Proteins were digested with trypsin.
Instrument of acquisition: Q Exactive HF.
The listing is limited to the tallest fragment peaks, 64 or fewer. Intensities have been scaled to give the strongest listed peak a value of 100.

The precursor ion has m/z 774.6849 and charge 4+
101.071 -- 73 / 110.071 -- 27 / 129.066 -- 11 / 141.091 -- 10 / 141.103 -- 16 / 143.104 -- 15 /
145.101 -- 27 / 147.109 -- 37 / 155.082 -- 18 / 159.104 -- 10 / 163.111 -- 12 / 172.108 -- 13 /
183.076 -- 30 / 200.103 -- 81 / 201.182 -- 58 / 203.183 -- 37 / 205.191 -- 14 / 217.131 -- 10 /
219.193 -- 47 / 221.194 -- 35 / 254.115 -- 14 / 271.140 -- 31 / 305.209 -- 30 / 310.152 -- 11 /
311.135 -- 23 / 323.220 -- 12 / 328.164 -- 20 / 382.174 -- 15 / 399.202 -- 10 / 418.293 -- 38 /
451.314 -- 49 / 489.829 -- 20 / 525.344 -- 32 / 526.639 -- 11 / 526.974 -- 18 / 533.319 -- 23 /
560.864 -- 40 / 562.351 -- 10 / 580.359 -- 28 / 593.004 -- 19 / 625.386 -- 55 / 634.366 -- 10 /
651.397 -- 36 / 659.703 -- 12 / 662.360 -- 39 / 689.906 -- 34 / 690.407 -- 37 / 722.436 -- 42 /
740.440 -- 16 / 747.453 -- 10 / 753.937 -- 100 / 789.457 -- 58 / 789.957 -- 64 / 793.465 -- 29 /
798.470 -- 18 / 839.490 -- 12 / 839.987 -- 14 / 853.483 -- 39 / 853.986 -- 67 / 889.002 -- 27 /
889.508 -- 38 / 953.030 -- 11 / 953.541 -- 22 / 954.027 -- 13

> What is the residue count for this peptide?
Residue count: 21.

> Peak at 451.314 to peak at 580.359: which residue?
The two peaks differ by 129.045; this matches glutamate (E), residue mass 129.043.

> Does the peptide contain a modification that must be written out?
Yes, it bears an iTRAQ 8-plex tag on the N-terminus, an iTRAQ 8-plex tag on K2 and an iTRAQ 8-plex tag on K21.

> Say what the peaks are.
{"y1 +K[iTRAQ8plex]": 451.314, "y2 +E": 580.359, "y3 +A": 651.397, "y4 +A": 722.436, "y5 +A": 793.465, "b1 +[iTRAQ8plex]-L": 418.293, "b3++ +K[iTRAQ8plex]Q": 489.829, "b4++ +A": 525.344, "b5++ +A": 560.864, "b6++ +E": 625.386, "b7++ +E": 689.906, "b8++ +Q": 753.937, "b9++ +A": 789.457, "b10++ +Q": 853.483, "b11++ +A": 889.002, "b12++ +Q": 953.030, "y2-H2O": 562.351, "y3-NH3": 634.366, "internal QAA": 271.140, "Imm-Q": 101.071, "cleaved tag": 305.209, "b7++ isotope": 690.407, "b9++ isotope": 789.957, "b10++ isotope": 853.986, "b11++ isotope": 889.508}

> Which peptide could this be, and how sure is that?
[iTRAQ8plex]-LK[iTRAQ8plex]QAAEEQAQAQAQAQAAAEK[iTRAQ8plex] 99%

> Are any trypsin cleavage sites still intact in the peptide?
n = 1; after K2.

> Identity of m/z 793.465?
The peak at m/z 793.465 is y5: the last 5 residues (AAAEK), charge 1+.

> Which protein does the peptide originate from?
Plectin (PLEC, A0A452FMX3), residues 1722 to 1742.

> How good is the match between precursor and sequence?
With a calculated m/z of 774.6858, the error comes to -1.1 ppm.